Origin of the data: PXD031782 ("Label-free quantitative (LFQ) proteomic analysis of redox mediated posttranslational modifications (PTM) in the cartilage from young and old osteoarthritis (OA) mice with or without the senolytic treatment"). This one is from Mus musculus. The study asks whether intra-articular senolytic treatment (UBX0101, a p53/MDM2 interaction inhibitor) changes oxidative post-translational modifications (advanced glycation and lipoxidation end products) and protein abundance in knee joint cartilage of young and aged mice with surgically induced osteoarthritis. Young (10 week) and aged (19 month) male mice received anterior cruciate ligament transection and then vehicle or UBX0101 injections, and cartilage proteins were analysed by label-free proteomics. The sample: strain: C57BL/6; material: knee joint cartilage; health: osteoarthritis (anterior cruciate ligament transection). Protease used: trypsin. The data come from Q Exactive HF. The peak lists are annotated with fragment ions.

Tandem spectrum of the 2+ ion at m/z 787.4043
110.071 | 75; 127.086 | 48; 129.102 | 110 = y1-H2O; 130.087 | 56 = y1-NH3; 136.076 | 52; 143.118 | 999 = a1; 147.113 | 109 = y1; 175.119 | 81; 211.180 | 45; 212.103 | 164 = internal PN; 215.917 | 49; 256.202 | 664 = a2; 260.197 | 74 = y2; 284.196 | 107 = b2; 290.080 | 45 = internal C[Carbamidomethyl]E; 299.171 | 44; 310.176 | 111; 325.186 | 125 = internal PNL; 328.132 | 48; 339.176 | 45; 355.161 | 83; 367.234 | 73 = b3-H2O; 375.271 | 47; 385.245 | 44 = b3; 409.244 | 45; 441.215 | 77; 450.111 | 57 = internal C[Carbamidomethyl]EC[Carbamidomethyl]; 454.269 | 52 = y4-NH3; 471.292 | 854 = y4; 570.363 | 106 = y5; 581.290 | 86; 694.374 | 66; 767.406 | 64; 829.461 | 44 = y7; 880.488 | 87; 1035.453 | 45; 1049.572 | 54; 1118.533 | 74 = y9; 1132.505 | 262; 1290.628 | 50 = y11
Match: [Carbamidomethyl]-LLTAC[Carbamidomethyl]EC[Carbamidomethyl]VVPNLK
How sure: 0.70
Competing matches: other (prob. 0.30)